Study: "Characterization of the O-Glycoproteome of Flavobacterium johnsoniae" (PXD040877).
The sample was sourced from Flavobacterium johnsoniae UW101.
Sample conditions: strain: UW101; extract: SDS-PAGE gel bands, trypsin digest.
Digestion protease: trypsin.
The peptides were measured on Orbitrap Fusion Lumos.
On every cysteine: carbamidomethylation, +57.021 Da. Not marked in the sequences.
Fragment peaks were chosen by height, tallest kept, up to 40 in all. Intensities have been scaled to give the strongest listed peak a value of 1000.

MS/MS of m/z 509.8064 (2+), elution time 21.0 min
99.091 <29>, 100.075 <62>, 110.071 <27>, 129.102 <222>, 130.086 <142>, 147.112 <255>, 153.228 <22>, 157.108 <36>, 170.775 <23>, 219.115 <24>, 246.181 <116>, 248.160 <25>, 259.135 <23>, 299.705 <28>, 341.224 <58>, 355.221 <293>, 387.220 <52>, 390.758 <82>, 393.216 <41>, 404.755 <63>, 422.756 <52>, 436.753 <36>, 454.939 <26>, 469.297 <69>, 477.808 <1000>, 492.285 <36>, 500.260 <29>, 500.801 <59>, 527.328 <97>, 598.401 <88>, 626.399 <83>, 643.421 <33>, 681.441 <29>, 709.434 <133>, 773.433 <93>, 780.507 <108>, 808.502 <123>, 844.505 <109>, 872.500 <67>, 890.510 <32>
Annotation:
y1 +K 147.112
y2 +V 246.181
y3 +M[Oxidation] 393.216
y4 +V 492.285
b4 527.328
b5 +V 626.399
b6 +M[Oxidation] 773.433
b6(2+) 387.220
b7 +V 872.500
b7(2+) 436.753
y1-H2O 129.102
y1-NH3 130.086
b6-CH4SO 709.434
b7-CH4SO 808.502
a5 598.401
a7 844.505
precursor-CH4SO(2+) 477.808
precursor-H2O(2+) 500.801
Suggested sequence: RKLEVM[Oxidation]VK (confidence 98%)
Modifications: oxidation on M6 | Formula: C44H83N13O12S | Matched intensity: 70% | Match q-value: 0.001 | Measured neutral mass: 1017.598 Da | Stretches of unproven order: R1-E4